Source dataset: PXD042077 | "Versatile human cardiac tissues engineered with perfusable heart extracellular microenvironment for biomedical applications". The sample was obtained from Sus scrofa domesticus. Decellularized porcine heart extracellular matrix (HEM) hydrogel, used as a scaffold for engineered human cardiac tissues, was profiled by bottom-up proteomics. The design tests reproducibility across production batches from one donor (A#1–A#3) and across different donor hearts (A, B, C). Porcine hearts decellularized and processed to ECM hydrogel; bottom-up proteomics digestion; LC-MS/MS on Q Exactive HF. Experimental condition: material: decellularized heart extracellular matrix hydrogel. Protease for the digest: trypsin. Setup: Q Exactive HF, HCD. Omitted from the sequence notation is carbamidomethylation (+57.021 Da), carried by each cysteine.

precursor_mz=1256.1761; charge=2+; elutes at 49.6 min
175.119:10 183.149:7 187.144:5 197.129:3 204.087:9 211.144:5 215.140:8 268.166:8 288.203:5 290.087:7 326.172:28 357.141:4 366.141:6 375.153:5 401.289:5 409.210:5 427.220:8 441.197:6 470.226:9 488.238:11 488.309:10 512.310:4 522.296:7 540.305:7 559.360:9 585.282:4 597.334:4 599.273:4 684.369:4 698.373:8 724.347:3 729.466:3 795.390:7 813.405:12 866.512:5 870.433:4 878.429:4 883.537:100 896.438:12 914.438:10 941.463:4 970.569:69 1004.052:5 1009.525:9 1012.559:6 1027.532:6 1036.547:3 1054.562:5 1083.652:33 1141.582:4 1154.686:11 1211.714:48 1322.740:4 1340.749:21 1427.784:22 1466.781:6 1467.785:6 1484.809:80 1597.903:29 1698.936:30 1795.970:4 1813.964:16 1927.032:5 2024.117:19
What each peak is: y1+ at 175.119, PL-CO internal at 183.149, a2+ at 187.144, b2-H2O+ at 197.129, PL internal at 211.144, b2+ at 215.140, b3-H2O+ at 268.166, y2+ at 288.203, DPL internal at 326.172, TASD internal at 375.153, y3+ at 401.289, PLDT internal at 427.220, DPLD internal at 441.197, b5-H2O+ at 470.226, b5+ at 488.238, PLDTL internal at 540.305, y5+ at 559.360, b6+ at 585.282, b7+ at 698.373, y7+ at 729.466, b8-H2O+ at 795.390, b8+ at 813.405, y9-NH3+ at 866.512, y9+ at 883.537, b9-H2O+ at 896.438, b9+ at 914.438, y10+ at 970.569, y21-NH3++ at 1004.052, b10-H2O+ at 1009.525, y21++ at 1012.559, b10+ at 1027.532, y11+ at 1083.652, y12+ at 1154.686, y13+ at 1211.714, y14-H2O+ at 1322.740, y14+ at 1340.749, y15+ at 1427.784, y16-H2O+ at 1466.781, y16-NH3+ at 1467.785, y16+ at 1484.809, y17+ at 1597.903, y18+ at 1698.936, y19-H2O+ at 1795.970, y19+ at 1813.964, y20+ at 1927.032, y21+ at 2024.117
Best match: LTASDPLDTLGSEGALSPGGLASLLR [near certain, 99%]
PTMs: none | Precursor mass error: +5.9 ppm | Intensity explained: 89% | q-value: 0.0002 | Precursor neutral mass: 2510.338 Da